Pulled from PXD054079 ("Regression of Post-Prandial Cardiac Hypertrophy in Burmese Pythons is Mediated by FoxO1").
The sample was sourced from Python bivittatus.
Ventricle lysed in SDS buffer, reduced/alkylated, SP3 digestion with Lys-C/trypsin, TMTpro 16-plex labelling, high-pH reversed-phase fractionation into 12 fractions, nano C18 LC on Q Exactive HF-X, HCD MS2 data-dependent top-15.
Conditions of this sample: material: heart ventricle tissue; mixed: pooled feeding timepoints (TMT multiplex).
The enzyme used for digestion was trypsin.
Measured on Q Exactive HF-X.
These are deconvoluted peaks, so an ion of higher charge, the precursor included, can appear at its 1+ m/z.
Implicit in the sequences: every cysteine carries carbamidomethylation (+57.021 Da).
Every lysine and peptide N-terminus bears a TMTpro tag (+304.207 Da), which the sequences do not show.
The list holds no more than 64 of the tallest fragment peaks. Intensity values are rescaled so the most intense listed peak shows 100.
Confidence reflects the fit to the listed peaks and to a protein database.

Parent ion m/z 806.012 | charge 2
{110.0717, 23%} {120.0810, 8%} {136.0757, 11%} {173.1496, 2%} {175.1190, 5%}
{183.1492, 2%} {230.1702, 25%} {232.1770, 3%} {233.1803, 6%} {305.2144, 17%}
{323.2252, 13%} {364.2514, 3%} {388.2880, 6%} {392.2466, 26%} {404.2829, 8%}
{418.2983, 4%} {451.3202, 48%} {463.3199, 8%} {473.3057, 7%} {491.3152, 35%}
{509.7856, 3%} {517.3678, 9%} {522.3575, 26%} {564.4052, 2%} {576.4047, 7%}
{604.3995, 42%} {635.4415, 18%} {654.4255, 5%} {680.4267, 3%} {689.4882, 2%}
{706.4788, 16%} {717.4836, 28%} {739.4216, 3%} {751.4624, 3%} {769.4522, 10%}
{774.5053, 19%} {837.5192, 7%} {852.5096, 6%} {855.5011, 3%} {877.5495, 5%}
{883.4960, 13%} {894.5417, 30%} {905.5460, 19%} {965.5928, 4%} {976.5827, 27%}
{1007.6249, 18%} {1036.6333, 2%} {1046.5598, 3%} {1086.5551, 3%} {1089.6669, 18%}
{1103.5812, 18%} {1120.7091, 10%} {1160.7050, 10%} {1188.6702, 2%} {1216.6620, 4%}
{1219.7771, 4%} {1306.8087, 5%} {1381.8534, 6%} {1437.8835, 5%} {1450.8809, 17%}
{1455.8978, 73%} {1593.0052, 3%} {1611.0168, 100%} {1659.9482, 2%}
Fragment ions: 451.3202 y1 +K; 522.3575 y2 +A; 635.4415 y3 +L; 706.4788 y4 +A; 837.5192 y5 +M; 894.5417 y6 +G; 1007.6249 y7 +L; 1120.7091 y8 +I; 1219.7771 y9 +V; 392.2466 b1 +S; 491.3152 b2 +V; 604.3995 b3 +I; 717.4836 b4 +L; 774.5053 b5 +G; 905.5460 b6 +M; 976.5827 b7 +A; 1089.6669 b8 +L; 1160.7050 b9 +A; 473.3057 b2-H2O; 364.2514 a1; 463.3199 a2; 576.4047 a3; 689.4882 a4; 877.5495 a6; 1611.0168 parent; 305.2144 tag ion
ID: SVILGMALAK
Probability correct: 99%
Alternatives: none found
Modifications: only the fixed ones
Formula: C61[13C]14H133N13[15N]4O18S
Calculated mass: 1610.0086 Da
From protein: Protoporphyrinogen oxidase (PPOX, A0A9F2PMR2)
Location: 196-205
Taxon: Python bivittatus
Measured neutral mass: 1610.009 Da
Order not fixed by the main ion series: none